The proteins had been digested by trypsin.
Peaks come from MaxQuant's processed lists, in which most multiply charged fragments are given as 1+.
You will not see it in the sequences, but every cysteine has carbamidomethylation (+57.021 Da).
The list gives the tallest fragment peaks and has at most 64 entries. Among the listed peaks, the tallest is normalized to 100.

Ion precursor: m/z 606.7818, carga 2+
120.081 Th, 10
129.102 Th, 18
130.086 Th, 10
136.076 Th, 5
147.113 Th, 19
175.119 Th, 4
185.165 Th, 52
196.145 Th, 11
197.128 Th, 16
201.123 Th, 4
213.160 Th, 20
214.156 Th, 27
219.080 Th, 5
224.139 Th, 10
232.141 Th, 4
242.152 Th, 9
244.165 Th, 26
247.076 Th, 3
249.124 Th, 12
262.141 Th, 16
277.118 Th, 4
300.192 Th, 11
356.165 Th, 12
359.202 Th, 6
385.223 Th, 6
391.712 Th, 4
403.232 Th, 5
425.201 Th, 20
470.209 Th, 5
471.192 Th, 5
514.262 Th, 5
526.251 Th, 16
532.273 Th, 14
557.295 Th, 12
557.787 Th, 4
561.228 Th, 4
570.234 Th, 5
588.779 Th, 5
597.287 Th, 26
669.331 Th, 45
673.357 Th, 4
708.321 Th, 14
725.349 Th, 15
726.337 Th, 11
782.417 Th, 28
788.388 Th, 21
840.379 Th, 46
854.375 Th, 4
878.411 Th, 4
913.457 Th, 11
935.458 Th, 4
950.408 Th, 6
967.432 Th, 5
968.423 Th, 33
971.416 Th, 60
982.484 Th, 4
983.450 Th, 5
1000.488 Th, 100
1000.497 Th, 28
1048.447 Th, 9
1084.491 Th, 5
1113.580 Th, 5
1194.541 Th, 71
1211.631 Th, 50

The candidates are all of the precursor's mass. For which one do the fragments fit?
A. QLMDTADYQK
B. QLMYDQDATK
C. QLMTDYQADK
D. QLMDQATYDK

Pick D, QLMDQATYDK. The counts of b and y ions that match are 6 for A, 5 for B, 6 for C and 10 for D.

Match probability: 0.99
Interpreted peaks: 971.42: y8; 840.38: y7; 214.16: a2; 597.29: y5; 425.20: y3; 147.11: y1; 129.10: y1-H2O; 262.14: y2; 526.25: y4; 725.35: y6; 708.32: y6-NH3; 356.17: b3-NH3; 130.09: y1-NH3; 224.14: b2-H2O; 1048.45: b9-H2O; 242.15: b2; 136.08: imm(Y); 471.19: b4-NH3; 1084.49: y9; 470.21: b4-H2O